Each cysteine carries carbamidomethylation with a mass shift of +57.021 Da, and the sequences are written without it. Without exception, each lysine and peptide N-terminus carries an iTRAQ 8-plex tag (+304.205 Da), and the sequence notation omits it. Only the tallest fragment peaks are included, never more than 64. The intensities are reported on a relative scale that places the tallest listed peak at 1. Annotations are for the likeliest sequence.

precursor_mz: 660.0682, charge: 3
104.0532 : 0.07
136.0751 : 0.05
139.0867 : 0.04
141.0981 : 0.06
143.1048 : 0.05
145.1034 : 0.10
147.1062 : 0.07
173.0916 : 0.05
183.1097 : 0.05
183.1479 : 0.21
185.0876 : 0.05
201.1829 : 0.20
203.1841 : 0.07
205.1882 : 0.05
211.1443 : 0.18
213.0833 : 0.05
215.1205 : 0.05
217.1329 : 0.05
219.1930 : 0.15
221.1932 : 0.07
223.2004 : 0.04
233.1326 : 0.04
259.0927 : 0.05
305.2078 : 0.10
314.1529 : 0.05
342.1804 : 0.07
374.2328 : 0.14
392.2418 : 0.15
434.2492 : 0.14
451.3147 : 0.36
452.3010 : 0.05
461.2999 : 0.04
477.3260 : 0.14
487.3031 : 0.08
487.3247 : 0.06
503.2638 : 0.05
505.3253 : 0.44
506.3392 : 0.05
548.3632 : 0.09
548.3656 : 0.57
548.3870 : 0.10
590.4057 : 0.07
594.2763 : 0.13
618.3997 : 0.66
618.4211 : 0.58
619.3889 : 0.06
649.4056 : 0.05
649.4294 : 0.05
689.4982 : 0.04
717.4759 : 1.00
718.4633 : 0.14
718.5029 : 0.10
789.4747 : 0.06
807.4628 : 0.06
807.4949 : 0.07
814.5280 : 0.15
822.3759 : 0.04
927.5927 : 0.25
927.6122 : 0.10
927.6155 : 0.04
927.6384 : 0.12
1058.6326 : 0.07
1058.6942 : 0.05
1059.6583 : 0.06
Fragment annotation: [(451.3147, "y(1)"), (548.3656, "y(2)"), (392.2418, "b(1)"), (505.3253, "b(2)"), (717.4759, "b(4)"), (814.5280, "b(5)"), (927.6155, "b(6)"), (789.4747, "y(5)-H2O"), (477.3260, "a(2)"), (173.0916, "internal AT"), (183.1479, "internal PL-CO"), (211.1443, "internal PL"), (342.1804, "internal PLM"), (104.0532, "immonium M"), (305.2078, "intact tag")]
Possible peptides:
1. SLIVPLMLSATPK - 0.99
Modifications: only the fixed ones; Calculated monoisotopic mass: 1977.2158 Da; Precursor error: -16.7 ppm; Share of listed intensity explained: 42%; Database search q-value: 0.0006; Stretches of unproven order: I3-V4, M7-T11

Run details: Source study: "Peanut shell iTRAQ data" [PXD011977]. Source organism: Arachis hypogaea. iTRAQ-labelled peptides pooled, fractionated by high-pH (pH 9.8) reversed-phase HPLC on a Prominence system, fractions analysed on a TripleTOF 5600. Sample details: run type: fraction series; material: shell; extract: high-pH reversed-phase peptide fraction; itraq channels: mixed treatment conditions. Enzyme used for proteolysis: trypsin. What were the spectra measured on? TripleTOF 5600.